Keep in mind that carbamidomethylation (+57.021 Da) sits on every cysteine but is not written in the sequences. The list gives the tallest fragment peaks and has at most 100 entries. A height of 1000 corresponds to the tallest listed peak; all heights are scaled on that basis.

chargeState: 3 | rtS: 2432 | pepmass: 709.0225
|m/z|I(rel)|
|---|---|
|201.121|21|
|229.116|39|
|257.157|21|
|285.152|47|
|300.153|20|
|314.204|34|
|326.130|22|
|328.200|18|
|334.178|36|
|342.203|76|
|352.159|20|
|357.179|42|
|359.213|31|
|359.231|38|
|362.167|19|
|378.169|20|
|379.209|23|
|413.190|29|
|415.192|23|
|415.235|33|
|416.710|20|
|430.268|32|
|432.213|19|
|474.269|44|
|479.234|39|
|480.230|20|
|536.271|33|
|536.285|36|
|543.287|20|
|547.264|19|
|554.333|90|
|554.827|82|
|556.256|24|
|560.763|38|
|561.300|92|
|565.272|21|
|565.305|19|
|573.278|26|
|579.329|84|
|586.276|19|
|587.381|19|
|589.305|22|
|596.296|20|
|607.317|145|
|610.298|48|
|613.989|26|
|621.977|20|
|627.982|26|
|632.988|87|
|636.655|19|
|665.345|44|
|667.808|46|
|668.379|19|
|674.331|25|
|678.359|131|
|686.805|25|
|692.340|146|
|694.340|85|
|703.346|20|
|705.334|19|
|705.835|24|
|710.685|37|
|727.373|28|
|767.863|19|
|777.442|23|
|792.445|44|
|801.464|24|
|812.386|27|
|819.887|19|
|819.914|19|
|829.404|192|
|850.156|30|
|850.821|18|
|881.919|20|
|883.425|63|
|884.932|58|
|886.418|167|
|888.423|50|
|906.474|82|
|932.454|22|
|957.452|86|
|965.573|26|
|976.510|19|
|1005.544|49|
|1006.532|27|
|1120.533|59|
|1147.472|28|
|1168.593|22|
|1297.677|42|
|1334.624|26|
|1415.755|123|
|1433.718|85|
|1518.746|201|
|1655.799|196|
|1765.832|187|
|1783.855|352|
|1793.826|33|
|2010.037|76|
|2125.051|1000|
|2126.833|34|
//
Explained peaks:
474.27	y4
561.30	y5 +S
692.34	y6 +M
829.40	y7 +H
886.42	y8 +G
957.45	y9 +A
479.23	y9^2
1120.53	y10 +Y
560.76	y10^2
610.30	y11^2 +V
1334.62	y12 +D
667.81	y12^2
1518.75	y14 +AI
1655.80	y15 +H
1783.86	y16 +Q
632.99	y17^3 +I
2010.04	y18 +L
229.12	b2 +DL
342.20	b3 +I
607.32	b5 +QH
678.36	b6 +A
906.47	b8 +ID
1005.54	b9 +V
1168.59	b10 +Y
1433.72	b13 +AGH
328.20	y3-17
543.29	y5-18
674.33	y6-18
812.39	y7-17
819.89	y15-17^2
1765.83	y16-18
883.43	y16-18^2
589.31	b5-18
881.92	b16-18^2
201.12	a2
314.20	a3
579.33	a5
703.35	precursor-17^3
2125.05	precursor
326.13	internal-GHM
334.18	internal-VYA
378.17	internal-DVY
379.21	internal-IQH
Candidates, best first:
- DLIQHAIDVYAGHMSEVAR | 99%
Elemental formula: C92H145N27O29S | Mass error: +1.6 ppm | Share of listed intensity explained: 70% | Bonds covered: 15 of 18 | Protein: DNA-binding transcriptional regulator NtrC (tacA, A0A0H3CC96) | Protein positions: 444-462 | Precursor neutral mass: 2124.046 Da | Stretches of unproven order: E16-R19

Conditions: Taxonomy: Caulobacter vibrioides NA1000. The sample: strain: NA1000; material: whole cells. The peptides result from digestion with trypsin. Tandem mass spectra were obtained on timsTOF Pro.